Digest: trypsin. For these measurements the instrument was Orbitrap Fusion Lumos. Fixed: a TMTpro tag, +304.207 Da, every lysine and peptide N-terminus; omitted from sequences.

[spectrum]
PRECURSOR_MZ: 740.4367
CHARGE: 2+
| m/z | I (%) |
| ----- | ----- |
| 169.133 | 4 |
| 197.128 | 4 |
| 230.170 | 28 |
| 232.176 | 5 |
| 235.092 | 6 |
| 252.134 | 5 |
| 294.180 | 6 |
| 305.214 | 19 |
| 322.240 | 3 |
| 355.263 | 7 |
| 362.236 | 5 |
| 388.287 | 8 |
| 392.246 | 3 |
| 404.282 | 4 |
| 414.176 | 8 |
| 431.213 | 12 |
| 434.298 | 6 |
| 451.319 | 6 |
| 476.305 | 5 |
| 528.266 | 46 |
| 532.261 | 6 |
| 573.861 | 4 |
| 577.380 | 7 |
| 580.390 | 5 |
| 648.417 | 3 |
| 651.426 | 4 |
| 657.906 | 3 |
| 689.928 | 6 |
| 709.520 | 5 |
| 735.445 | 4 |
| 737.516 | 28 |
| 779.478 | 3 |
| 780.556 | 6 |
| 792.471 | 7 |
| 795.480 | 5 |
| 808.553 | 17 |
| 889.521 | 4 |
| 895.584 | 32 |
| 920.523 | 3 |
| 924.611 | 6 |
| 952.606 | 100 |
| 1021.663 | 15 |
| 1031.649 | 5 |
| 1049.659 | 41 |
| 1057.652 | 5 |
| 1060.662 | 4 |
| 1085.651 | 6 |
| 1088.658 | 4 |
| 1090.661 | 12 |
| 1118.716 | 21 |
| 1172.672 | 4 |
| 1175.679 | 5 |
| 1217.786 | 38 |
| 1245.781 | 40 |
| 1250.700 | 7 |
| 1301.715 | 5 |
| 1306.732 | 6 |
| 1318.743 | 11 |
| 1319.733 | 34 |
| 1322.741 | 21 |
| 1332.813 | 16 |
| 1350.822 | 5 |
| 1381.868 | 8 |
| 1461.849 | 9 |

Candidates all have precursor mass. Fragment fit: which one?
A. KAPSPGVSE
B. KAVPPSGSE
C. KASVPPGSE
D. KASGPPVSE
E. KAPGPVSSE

Best fit: D

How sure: 0.99
Fragment annotation:
m/z 235.092: y2
m/z 431.213: y4
m/z 528.266: y5
m/z 737.516: b1
m/z 808.553: b2
m/z 895.584: b3
m/z 952.606: b4
m/z 1049.659: b5
m/z 573.861: b6++
m/z 1245.781: b7
m/z 1332.813: b8
m/z 1031.649: b5-H2O
m/z 657.906: b8-H2O++
m/z 709.520: a1
m/z 780.556: a2
m/z 924.611: a4
m/z 1021.663: a5
m/z 1217.786: a7
m/z 169.133: internal-PV-CO
m/z 197.128: internal-PV
m/z 252.134: internal-GPP
m/z 294.180: internal-PPV
m/z 305.214: intact tag